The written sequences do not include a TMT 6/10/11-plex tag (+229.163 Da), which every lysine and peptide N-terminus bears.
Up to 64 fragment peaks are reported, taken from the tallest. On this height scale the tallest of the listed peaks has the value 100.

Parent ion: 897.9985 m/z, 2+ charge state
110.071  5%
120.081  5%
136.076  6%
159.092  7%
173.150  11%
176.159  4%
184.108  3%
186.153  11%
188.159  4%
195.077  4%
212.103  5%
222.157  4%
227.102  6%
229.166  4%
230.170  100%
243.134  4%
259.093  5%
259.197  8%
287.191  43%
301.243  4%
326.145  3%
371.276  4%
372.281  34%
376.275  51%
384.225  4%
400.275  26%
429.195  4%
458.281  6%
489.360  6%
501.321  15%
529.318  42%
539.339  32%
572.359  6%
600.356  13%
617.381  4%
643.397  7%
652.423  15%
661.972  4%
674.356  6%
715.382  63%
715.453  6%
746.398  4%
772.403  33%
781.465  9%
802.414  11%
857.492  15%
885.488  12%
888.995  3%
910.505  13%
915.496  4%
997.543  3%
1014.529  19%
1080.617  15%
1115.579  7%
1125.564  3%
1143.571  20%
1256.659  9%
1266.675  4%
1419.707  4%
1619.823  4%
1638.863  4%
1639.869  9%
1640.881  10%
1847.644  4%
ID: GIEADGIEELYK [tentative, 50%]; GIEADGLEELYK [tentative, 50%]
Observed mass: 1793.982 Da
Assigned peaks for the leading candidate: tag ion = 230.170 | b5 = 715.382 | y1 = 376.275 | b1 = 287.191 | b3 = 529.318 | a2 = 372.281 | b6 = 772.403 | y2 = 539.339 | b2 = 400.275 | b9 = 1143.571 | b8 = 1014.529 | y7 = 1080.617 | y3 = 652.423 | a7 = 857.492 | a3 = 501.321 | b4 = 600.356 | y5 = 910.505 | b7 = 885.488 | y4 = 781.465 | b10 = 1256.659 | a1 = 259.197 | a9 = 1115.579 | a4 = 572.359 | Imm-Y = 136.076 | EE internal = 259.093 | IE internal = 243.134 | y9 = 1266.675 | b11 = 1419.707 | y11-NH3++ = 746.398 | IEAD internal = 429.195 | b9-H2O = 1125.564 | precursor-H2O++ = 888.995

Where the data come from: Biological source: Lathyrus oleraceus subsp. oleraceus. Conditions of this sample: material: seed protein isolate. The protein sample was treated with trypsin for digestion. Spectra from Q Exactive, fragmentation method HCD.